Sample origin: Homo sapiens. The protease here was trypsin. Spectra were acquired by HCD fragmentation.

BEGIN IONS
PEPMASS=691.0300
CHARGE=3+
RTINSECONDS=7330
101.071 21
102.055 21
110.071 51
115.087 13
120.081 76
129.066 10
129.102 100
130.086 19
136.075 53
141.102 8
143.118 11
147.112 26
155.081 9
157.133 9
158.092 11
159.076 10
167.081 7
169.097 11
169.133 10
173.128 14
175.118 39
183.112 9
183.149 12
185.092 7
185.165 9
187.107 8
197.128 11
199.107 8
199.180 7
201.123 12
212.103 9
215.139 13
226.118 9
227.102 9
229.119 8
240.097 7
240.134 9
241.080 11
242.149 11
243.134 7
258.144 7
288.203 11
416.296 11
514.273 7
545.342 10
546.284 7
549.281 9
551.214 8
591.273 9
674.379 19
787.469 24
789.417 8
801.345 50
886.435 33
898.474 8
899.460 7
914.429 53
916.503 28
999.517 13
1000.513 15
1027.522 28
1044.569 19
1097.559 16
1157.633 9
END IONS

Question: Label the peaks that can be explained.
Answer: 147.112: y1, 416.296: y3, 545.342: y4, 674.379: y5, 787.469: y6, 916.503: y7, 1044.569: y8, 1157.633: y9, 129.066: b2, 801.345: b8, 914.429: b9, 1027.522: b10, 129.102: y1-18, 130.086: y1-17, 514.273: y8-17^2, 101.071: a2, 886.435: a9, 999.517: a10, 240.134: SGL-18 internal, 258.144: SGL internal, 102.055: imm E, 1000.513: a10 isotope

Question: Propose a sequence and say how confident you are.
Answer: GAREENSGLLQELEELRK
How sure: high, 99%

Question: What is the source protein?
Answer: CAP-Gly domain-containing linker protein 1 (CLIP1, P30622), residues 1060 to 1077.